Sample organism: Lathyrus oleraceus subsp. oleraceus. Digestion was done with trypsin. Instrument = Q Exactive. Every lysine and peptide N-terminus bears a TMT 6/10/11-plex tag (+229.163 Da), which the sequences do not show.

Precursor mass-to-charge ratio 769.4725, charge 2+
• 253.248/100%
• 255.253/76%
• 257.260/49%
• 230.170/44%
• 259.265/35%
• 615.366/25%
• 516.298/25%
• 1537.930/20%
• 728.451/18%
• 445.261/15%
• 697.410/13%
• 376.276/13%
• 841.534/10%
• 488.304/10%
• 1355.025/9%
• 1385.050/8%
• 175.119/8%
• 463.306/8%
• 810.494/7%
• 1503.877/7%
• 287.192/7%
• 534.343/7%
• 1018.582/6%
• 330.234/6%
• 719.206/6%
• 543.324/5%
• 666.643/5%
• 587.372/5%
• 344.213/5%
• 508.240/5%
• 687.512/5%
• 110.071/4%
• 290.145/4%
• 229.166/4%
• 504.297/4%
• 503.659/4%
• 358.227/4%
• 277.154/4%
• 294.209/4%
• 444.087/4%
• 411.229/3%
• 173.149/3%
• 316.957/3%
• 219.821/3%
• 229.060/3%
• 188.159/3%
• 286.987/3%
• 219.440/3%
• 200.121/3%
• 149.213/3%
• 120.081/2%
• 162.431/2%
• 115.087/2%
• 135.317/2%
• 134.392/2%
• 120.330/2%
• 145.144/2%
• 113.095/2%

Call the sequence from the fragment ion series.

Precursor: m/z 769.4725; charge: 2+; neutral mass: 1536.930 Da.

y ladder, read from the C-terminal end, beginning with water plus a proton (19.018):
y1 376.276: +357.258 = K(+229.16)
y2 463.306: +87.030 = S
y3 534.343: +71.037 = A
y4 697.410: +163.067 = Y
y5 810.494: +113.084 = L/I
The last y ion falls 727.44 short of MH+, which corresponds to an unassigned stretch

b ladder (N-terminus first), start = proton (1.007):
b1 287.192: +286.185 = G with the terminal +229.16
b2 358.227: +71.035 = A
b3 445.261: +87.034 = S
b4 516.298: +71.037 = A
b5 615.366: +99.068 = V
b6 728.451: +113.085 = L/I
b7 841.534: +113.083 = L/I

For the matched peptide, GASAVLLYASK, the calculated mass is 1536.928 Da. The masses do not tell L from I, so that choice is not read from the ladders.

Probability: 0.99
Annotation:
intact tag	230.17
b1	287.19
a2	330.23
b2	358.23
y1	376.28
b3	445.26
y2	463.31
a4	488.30
b4	516.30
y3	534.34
a5	587.37
b5	615.37
y4	697.41
b6	728.45
y5	810.49
b7	841.53
parent	1537.93